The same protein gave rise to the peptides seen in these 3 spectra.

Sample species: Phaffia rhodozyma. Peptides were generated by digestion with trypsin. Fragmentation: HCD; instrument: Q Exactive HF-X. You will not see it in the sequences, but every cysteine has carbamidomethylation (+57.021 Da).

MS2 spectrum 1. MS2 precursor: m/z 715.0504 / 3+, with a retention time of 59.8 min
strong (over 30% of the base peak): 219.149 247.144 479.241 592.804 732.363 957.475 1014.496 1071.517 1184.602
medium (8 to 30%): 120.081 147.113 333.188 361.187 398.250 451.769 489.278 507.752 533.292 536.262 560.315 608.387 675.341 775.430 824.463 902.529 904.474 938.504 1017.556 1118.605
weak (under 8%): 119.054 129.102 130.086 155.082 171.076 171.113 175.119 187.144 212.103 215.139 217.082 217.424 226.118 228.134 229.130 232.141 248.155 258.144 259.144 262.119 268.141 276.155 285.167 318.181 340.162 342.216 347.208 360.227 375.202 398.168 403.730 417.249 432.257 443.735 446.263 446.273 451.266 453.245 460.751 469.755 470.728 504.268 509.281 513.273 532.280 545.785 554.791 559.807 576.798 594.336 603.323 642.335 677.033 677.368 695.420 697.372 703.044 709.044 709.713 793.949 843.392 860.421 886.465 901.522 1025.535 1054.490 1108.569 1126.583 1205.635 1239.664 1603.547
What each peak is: 147.113 = y1, 276.155 = y2, 446.263 = y4, 533.292 = y5, 775.430 = y6, 904.474 = y7, 1017.556 = y8, 509.281 = y8++, 1118.605 = y9, 559.807 = y9++, 1205.635 = y10, 603.323 = y10++, 285.167 = b2, 398.250 = b3, 248.155 = b4++, 608.387 = b5, 695.420 = b6, 824.463 = b7, 938.504 = b8, 469.755 = b8++, 1025.535 = b9, 513.273 = b9++, 1126.583 = b10, 1239.664 = b11, 129.102 = y1-H2O, 130.086 = y1-NH3, 258.144 = y2-H2O, 886.465 = y7-H2O, 443.735 = y7-H2O++, 268.141 = b2-NH3, 403.730 = b7-H2O++, 460.751 = b8-H2O++, 504.268 = b9-H2O++, 1108.569 = b10-H2O, 554.791 = b10-H2O++, 709.044 = precursor-H2O+++
Best match: QRIPLSENSTIEK(+114.04)SLGEK
How sure: confident
Probably mixed in: FVIGGPQGDAGVTGR, charge 2, m/z 715.87; its peaks: 175.119 = y1, 232.141 = y2, 247.144 = b2, 333.188 = y3, 360.227 = b3, 417.249 = b4, 432.257 = y4, 489.278 = y5, 560.315 = y6, 675.341 = y7, 732.363 = y8, 860.421 = y9, 957.475 = y10, 1014.496 = y11, 1071.517 = y12, 1184.602 = y13

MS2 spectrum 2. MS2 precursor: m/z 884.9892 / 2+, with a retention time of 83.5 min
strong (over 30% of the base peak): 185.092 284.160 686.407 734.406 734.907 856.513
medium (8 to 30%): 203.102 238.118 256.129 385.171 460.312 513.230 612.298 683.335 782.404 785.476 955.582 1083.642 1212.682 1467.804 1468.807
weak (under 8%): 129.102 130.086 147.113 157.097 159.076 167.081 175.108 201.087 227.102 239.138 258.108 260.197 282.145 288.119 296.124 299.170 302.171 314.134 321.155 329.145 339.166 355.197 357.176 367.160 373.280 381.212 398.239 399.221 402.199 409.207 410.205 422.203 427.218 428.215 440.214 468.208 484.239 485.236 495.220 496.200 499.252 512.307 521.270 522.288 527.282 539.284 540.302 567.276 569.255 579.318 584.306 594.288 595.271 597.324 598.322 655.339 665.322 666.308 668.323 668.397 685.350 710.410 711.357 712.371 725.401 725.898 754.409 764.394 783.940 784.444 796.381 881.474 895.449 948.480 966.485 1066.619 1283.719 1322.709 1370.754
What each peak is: 147.113 = y1, 260.197 = y2, 373.280 = y3, 460.312 = y4, 686.407 = y6, 785.476 = y7, 856.513 = y8, 955.582 = y9, 1083.642 = y10, 1212.682 = y11, 1283.719 = y12, 1370.754 = y13, 1467.804 = y14, 734.406 = y14++, 783.940 = y15++, 203.102 = b2, 302.171 = b3, 399.221 = b4, 129.102 = y1-H2O, 130.086 = y1-NH3, 668.397 = y6-H2O, 1066.619 = y10-NH3, 725.401 = y14-H2O++, 725.898 = y14-NH3++, 185.092 = b2-H2O, 284.160 = b3-H2O, 381.212 = b4-H2O, 539.284 = b6-H2O, 668.323 = b7-H2O, 796.381 = b8-H2O, 895.449 = b9-H2O, 966.485 = b10-H2O, 175.108 = a2, 159.076 = SA internal, 201.087 = AE internal, 227.102 = PE internal, 238.118 = PSA-H2O internal, 256.129 = PSA internal, 258.108 = EQ internal, 288.119 = SAE internal, 296.124 = PES-H2O internal, 299.170 = QVA internal, 314.134 = PES internal, 329.145 = AEQ internal, 339.166 = EQV-H2O internal, 355.197 = VPSA internal, 357.176 = EQV internal, 385.171 = PSAE internal, 398.239 = QVAV internal, 427.218 = PESL internal, 428.215 = AEQV internal, 513.230 = PSAEQ internal, 540.302 = PESLL internal, 612.298 = PSAEQV internal, 734.907 = y14++ isotope, 784.444 = y15++ isotope, 1468.807 = y14 isotope
Best match: TTVPSAEQVAVPESLLK
How sure: confident

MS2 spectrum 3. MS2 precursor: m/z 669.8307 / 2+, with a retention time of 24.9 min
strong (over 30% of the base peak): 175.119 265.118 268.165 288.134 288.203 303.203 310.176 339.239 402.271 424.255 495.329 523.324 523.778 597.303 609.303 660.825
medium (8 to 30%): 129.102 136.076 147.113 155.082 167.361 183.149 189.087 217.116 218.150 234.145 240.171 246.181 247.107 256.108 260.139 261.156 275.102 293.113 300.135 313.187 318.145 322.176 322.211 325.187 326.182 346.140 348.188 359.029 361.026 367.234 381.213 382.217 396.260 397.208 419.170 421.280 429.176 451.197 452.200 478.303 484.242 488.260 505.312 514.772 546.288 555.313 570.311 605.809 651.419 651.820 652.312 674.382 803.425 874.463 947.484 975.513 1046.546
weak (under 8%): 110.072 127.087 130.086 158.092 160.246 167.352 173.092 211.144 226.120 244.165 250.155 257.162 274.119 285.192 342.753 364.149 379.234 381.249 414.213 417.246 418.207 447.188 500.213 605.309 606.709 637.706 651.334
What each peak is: 175.119 = y1, 288.203 = y2, 417.246 = y3, 546.288 = y4, 674.382 = y5, 803.425 = y6, 874.463 = y7, 975.513 = y8, 488.260 = y8++, 1046.546 = y9, 523.778 = y9++, 605.309 = y10++, 293.113 = b2, 364.149 = b3, 158.092 = y1-NH3, 514.772 = y9-H2O++, 275.102 = b2-H2O, 346.140 = b3-H2O, 447.188 = b4-H2O, 265.118 = a2, 660.825 = precursor-H2O++, 136.076 = Imm-Y, 605.809 = y10++ isotope
Best match: EYATAEKEEIR
How sure: confident

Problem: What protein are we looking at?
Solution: 60s ribosomal protein l7 (A0A0F7SQN3).

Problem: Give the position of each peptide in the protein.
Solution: TTVPSAEQVAVPESLLK (5-21), EYATAEKEEIR (61-71), QRIPLSENSTIEKSLGEK (166-183).

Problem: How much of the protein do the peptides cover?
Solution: 46 of the 250 residues, or 18%.